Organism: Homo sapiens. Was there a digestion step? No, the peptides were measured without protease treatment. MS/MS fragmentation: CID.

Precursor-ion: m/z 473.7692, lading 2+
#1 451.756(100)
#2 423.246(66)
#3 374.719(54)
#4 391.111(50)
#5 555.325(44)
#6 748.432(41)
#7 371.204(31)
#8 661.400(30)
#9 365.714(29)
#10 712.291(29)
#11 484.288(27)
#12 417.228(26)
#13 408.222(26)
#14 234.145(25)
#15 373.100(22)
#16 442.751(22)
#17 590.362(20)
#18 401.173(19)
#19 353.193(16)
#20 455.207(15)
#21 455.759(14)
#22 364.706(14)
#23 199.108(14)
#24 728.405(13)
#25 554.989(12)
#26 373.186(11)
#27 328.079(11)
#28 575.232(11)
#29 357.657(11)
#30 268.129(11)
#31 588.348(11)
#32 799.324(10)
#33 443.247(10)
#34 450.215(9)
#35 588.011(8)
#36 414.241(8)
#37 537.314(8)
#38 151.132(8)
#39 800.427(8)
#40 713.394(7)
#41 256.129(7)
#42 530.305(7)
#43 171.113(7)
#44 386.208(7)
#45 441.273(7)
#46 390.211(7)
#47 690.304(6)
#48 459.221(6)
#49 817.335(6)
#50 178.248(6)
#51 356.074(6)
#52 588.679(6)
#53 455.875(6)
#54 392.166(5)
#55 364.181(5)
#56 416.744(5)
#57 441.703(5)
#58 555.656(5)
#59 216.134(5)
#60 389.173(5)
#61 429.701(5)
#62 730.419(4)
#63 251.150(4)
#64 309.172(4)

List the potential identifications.
TPSASRKSL (confident, 99%)

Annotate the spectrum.
a2 at 171.113; b2 at 199.108; internal PSA at 256.129; b3-H2O at 268.129; b7^2 at 364.706; y7-H2O^2 at 365.714; y7^2 at 374.719; b8^2 at 408.222; y8-H2O^2 at 414.241; y8^2 at 423.246; y5 at 590.362; y6 at 661.400; b7 at 728.405; y7-H2O at 730.419; y7 at 748.432

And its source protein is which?
Nucleoporin NUP188 (NUP188, Q5SRE5), residues 1380 to 1388.

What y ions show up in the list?
y5, y6, y7 and y8.

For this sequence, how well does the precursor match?
Taking 473.7694 as the calculated m/z, the error equals -0.5 ppm.